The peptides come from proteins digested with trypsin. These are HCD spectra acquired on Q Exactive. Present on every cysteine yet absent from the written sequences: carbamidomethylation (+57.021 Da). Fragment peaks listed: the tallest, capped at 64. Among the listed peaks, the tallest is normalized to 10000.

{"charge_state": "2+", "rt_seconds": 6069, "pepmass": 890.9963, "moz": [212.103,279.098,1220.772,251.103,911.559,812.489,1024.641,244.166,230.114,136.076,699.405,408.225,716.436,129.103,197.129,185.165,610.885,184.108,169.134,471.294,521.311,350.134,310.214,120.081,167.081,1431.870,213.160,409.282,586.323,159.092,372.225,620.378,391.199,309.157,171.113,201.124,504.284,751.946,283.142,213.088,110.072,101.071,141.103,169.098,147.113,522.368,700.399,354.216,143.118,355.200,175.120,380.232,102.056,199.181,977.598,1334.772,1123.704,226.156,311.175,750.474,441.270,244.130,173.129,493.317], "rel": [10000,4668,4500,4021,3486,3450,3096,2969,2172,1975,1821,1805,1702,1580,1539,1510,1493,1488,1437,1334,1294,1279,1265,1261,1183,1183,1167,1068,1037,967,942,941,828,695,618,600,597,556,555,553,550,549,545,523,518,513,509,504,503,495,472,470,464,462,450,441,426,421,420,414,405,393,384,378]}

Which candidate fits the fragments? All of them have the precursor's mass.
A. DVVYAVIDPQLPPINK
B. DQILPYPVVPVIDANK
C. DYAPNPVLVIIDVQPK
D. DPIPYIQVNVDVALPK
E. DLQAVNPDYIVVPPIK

C, i.e. DYAPNPVLVIIDVQPK. Totals of matched b and y ions: 2 for A, 2 for B, 17 for C, 3 for D and 1 for E.

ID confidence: 99%
Peak labels: 212.103 is int. PN; 279.098 is b2; 1220.772 is y11; 251.103 is a2; 911.559 is y8; 812.489 is y7; 1024.641 is y9; 244.166 is y2; 136.076 is Imm-Y; 699.405 is y6; 408.225 is int. PNPV; 716.436 is y13^2; 129.103 is y1-H2O; 197.129 is int. PV; 185.165 is int. VL-CO; 610.885 is y11^2; 184.108 is int. PN-CO; 169.134 is int. PV-CO; 471.294 is y4; 521.311 is int. PNPVL; 350.134 is b3; 310.214 is int. PVL; 1431.870 is y13; 213.160 is int. VL; 409.282 is int. PVLV; 586.323 is y5; 372.225 is y3; 620.378 is int. PNPVLV; 309.157 is int. PNP; 751.946 is y14^2; 283.142 is int. APN; 101.071 is Imm-Q; 141.103 is int. AP-CO; 169.098 is int. AP; 147.113 is y1; 522.368 is int. PVLVI; 354.216 is y3-H2O; 355.200 is y3-NH3; 1123.704 is y10; 226.156 is y2-H2O; 311.175 is int. NPV; 441.270 is int. VIID